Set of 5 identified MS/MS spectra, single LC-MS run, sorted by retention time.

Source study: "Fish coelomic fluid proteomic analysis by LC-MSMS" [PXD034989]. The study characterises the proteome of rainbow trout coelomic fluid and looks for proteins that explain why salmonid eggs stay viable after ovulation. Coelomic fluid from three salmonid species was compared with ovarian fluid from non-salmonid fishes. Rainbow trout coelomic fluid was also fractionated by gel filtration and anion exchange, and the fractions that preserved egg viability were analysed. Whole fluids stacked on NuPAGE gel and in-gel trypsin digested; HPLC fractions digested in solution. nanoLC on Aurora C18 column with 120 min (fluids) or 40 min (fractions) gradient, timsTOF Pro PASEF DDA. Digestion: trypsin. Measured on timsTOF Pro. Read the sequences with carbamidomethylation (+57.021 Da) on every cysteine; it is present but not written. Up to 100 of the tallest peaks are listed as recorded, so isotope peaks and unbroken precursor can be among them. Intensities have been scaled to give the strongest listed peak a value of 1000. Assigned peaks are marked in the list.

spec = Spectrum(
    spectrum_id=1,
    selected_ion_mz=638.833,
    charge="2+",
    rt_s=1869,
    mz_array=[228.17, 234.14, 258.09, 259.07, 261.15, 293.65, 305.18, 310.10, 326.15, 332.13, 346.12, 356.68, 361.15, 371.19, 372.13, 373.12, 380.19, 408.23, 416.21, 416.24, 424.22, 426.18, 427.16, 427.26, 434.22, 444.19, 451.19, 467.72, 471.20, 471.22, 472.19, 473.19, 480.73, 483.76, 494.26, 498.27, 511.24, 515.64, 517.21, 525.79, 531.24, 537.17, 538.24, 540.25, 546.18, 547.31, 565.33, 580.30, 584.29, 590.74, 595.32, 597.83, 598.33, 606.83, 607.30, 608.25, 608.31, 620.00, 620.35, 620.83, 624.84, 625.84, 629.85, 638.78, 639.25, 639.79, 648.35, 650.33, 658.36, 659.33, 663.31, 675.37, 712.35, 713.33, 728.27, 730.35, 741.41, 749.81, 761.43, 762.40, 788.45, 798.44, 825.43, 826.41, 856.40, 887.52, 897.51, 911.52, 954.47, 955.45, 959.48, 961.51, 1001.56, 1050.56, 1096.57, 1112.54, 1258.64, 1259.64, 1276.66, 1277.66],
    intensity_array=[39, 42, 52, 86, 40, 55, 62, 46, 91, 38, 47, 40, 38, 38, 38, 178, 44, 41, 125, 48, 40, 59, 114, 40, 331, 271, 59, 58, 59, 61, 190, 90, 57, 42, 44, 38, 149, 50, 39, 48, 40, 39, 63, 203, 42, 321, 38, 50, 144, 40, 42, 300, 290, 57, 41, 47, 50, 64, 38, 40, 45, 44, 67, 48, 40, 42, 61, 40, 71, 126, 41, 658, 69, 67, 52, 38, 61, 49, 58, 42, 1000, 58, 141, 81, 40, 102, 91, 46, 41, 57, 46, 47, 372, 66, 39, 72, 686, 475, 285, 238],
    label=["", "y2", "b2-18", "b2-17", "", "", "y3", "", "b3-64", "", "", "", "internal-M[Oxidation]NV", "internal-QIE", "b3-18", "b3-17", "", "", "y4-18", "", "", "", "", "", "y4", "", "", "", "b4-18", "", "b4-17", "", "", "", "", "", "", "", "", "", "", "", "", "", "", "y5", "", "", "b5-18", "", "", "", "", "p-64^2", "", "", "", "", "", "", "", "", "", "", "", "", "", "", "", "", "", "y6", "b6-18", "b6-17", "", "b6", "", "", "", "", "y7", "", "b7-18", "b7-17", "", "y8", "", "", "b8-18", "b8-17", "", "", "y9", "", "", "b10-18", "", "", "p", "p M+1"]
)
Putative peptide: QM[Oxidation]NVIQIEASK
Posterior probability: 0.99
Other contenders: n/a
Intensity explained: 47% | Measured neutral mass: 1275.651 Da

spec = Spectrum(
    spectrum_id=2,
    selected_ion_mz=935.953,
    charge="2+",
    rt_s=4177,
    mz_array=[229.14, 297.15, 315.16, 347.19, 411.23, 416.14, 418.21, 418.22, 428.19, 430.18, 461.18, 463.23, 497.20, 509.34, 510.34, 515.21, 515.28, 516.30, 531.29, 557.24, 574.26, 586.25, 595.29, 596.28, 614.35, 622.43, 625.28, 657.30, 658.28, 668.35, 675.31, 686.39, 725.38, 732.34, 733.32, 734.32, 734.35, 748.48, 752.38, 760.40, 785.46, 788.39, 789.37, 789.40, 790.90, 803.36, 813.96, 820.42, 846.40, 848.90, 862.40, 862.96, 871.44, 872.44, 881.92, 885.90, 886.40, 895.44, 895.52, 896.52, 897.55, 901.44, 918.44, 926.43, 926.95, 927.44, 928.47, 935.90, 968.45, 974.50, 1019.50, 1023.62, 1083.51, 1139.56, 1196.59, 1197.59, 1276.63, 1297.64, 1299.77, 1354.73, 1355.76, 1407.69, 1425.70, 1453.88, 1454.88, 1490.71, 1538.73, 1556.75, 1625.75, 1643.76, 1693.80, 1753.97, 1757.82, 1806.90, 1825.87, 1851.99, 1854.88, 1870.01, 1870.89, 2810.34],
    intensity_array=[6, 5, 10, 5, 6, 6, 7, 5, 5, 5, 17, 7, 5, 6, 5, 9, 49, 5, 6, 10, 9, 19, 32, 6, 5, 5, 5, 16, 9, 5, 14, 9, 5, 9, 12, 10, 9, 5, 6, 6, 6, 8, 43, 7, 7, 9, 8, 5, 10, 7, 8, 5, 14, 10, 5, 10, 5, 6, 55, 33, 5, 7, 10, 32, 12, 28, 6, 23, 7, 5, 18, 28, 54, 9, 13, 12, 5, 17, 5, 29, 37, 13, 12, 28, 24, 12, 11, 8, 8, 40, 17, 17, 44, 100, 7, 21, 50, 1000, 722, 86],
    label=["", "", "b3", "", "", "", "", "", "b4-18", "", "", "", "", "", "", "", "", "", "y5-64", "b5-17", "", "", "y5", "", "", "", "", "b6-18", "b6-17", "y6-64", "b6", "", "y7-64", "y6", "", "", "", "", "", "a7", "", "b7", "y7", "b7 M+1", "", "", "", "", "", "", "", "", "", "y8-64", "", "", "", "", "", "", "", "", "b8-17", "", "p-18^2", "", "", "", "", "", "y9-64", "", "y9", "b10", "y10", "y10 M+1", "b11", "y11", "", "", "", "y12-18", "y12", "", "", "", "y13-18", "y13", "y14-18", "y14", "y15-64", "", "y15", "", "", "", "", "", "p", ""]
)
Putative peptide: INSMQTIFFGHGPM[Oxidation]FK
Posterior probability: 0.90
Other contenders: n/a
Intensity explained: 38% | Protein: Ectonucleotide pyrophosphatase/phosphodiesterase 2 (ENPP2, A0A674B891) | Measured neutral mass: 1869.891 Da
Probably co-isolated: DGAGDVAFIKPLAVPAAEK (2+, m/z 935.01): y3 347.19, b5 416.14, b6 515.21, y5 515.28, b7 586.25, b8 733.32, b9 846.40, y9 895.52, b10 974.50, y10 1023.62, b14 1354.73, y14 1453.88, y18 1753.97

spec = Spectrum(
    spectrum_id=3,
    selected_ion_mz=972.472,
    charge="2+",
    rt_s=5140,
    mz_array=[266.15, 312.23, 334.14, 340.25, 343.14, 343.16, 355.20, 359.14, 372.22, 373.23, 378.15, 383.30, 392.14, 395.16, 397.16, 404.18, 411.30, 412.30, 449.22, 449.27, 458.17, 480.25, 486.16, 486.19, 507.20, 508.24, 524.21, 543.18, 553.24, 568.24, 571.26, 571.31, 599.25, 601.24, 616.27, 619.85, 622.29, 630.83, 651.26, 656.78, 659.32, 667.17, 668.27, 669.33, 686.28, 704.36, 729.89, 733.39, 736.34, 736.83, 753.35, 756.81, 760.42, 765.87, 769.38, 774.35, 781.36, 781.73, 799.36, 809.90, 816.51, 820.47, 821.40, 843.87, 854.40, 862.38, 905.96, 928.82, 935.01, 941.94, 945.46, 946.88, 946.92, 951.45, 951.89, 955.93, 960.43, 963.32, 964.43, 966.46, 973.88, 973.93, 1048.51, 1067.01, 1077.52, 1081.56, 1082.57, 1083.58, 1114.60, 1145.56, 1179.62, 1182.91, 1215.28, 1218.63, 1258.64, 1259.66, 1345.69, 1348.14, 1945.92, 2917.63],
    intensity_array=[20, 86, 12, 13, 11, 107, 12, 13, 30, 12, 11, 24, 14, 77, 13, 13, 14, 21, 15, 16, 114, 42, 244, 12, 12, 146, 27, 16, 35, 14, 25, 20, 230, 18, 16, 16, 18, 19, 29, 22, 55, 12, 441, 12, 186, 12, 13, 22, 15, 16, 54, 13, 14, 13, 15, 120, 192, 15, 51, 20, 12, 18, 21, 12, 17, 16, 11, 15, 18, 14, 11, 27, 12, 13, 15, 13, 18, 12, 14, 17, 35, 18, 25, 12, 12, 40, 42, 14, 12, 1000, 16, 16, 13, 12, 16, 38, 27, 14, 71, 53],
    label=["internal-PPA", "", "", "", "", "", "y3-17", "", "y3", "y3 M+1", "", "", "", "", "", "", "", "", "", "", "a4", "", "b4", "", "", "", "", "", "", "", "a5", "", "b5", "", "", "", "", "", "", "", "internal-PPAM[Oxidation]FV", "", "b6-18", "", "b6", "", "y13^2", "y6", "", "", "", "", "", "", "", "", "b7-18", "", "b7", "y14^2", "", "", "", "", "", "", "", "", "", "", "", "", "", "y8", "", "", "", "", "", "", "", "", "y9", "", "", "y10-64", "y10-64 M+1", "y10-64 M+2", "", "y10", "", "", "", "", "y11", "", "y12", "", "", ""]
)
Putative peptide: [Gln->pyro-Glu]-QVDCLSLPPAM[Oxidation]FVDPQK
Posterior probability: 0.99
Other contenders: n/a
Intensity explained: 61% | Protein: Uncharacterized LOC115187681 (LOC115187792, A0A674BUQ0) | Measured neutral mass: 1942.929 Da

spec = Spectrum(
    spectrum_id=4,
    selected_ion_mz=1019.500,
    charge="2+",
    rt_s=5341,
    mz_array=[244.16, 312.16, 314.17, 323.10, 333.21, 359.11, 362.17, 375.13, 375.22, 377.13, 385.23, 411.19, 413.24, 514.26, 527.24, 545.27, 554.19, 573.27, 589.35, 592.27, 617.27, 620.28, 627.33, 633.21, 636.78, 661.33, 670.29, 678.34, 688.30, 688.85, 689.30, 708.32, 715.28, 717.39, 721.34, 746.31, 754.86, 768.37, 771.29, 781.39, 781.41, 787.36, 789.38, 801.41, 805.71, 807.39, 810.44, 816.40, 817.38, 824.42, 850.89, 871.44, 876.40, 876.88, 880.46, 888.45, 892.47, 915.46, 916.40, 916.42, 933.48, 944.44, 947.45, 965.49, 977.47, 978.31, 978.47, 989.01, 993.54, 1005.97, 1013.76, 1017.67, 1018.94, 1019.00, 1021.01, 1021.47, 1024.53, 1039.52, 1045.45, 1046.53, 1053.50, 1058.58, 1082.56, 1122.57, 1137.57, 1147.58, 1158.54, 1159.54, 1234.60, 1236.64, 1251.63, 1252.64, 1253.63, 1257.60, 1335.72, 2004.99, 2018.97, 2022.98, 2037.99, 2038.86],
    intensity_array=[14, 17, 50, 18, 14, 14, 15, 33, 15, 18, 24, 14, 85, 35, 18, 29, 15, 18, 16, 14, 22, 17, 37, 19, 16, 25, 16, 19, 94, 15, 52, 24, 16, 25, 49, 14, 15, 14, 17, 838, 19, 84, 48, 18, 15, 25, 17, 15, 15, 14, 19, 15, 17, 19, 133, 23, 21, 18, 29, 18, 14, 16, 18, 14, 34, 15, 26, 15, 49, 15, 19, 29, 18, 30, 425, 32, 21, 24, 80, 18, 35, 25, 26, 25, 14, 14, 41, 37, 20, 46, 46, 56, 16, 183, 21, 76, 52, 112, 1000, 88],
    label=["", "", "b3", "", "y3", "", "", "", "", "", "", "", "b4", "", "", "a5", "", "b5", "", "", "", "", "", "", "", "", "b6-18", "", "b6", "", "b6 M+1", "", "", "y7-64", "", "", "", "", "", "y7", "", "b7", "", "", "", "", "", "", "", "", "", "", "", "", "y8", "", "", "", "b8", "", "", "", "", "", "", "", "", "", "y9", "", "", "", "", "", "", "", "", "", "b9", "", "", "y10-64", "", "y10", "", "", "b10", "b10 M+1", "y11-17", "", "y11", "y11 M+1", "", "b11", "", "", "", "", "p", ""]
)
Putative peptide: AELVCDVEELVPGFM[Oxidation]SVK
Posterior probability: 0.99
Other contenders: n/a
Intensity explained: 58% | Measured neutral mass: 2036.985 Da

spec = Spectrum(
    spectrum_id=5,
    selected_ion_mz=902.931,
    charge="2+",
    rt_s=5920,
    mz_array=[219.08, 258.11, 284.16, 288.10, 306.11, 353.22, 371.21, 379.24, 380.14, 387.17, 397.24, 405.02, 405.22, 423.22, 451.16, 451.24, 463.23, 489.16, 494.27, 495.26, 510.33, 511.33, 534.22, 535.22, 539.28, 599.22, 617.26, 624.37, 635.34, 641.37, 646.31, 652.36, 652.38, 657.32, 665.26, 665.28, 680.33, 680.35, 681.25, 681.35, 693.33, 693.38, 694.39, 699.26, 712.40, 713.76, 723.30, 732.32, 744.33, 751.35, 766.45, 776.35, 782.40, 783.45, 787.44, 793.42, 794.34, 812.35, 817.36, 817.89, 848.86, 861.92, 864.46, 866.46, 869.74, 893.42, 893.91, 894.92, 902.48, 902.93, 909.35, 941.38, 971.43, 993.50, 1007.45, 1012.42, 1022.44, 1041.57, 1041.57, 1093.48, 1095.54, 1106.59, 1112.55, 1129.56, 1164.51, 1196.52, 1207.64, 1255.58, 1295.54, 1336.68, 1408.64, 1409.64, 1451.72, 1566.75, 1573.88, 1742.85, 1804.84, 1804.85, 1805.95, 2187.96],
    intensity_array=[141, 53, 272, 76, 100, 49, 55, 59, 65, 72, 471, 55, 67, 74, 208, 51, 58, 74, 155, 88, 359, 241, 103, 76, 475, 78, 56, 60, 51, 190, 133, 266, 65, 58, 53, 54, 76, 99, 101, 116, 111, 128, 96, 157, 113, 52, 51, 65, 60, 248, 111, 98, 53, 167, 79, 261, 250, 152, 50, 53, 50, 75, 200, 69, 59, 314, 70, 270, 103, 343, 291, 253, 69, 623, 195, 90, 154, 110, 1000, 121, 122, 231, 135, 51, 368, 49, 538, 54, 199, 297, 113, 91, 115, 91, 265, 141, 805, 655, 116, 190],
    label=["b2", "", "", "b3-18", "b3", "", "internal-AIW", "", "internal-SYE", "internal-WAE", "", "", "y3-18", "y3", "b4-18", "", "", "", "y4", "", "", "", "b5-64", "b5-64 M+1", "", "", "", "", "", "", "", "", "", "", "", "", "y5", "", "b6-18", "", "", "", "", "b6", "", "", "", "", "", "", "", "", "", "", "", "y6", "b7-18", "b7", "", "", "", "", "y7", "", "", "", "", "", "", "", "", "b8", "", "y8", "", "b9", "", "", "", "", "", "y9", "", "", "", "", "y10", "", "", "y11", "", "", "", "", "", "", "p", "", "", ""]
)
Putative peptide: M[Oxidation]ASYETIEAIWAEFK
Posterior probability: 0.99
Other contenders: n/a
Intensity explained: 32% | Protein: Vitellogenin (LOC115192166, A0A674F724) | Measured neutral mass: 1803.847 Da